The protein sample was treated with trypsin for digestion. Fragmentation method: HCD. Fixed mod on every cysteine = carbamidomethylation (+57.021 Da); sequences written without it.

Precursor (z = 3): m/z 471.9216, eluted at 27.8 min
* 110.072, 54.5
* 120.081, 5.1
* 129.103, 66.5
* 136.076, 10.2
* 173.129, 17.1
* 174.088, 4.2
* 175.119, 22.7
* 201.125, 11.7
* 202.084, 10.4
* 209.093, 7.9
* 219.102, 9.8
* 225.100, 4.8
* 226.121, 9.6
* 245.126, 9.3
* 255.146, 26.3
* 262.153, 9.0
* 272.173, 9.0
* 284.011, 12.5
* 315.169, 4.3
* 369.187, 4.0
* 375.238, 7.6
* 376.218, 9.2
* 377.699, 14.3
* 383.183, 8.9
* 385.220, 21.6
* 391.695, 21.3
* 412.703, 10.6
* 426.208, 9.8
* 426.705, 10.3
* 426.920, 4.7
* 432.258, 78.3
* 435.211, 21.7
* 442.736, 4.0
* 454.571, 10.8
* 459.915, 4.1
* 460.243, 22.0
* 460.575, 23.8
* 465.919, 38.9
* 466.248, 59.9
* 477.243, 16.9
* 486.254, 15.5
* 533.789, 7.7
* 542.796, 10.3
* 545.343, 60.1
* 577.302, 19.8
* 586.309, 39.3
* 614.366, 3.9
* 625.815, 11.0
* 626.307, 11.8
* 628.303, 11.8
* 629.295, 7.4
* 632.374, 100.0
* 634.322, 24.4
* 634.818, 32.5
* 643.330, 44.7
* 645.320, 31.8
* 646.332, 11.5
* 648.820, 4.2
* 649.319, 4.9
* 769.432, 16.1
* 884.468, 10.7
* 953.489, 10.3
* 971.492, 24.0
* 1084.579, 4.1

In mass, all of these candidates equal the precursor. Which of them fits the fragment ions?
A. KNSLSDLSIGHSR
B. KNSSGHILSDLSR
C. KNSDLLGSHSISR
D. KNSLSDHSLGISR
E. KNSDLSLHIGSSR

Option D. Matched b and y fragment ions: 13 for A, 8 for B, 7 for C, 19 for D and 9 for E.

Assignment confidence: near certain, 99%
Peak identities: 110.072 is immonium H | 173.129 is internal SL-28 | 174.088 is internal NS-28 | 175.119 is y1 | 201.125 is internal SL | 202.084 is internal NS | 225.100 is internal HS | 226.121 is b2-17 | 245.126 is y2-17 | 262.153 is y2 | 315.169 is internal NSL | 375.238 is y3 | 376.218 is y7-18(2+) | 383.183 is b7-17(2+) | 385.220 is y7(2+) | 391.695 is b7(2+) | 426.208 is b8-18(2+) | 432.258 is y4 | 435.211 is b8(2+) | 442.736 is y8(2+) | 465.919 is precursor-18(3+) | 466.248 is precursor-17(3+) | 477.243 is y9-18(2+) | 486.254 is y9(2+) | 533.789 is y10-18(2+) | 542.796 is y10(2+) | 545.343 is y5 | 577.302 is y11-18(2+) | 586.309 is y11(2+) | 614.366 is y6-18 | 628.303 is b6-17 | 632.374 is y6 | 634.322 is y12-18(2+) | 634.818 is y12-17(2+) | 643.330 is y12(2+) | 645.320 is b6 | 769.432 is y7 | 884.468 is y8 | 953.489 is y9-18 | 971.492 is y9 | 1084.579 is y10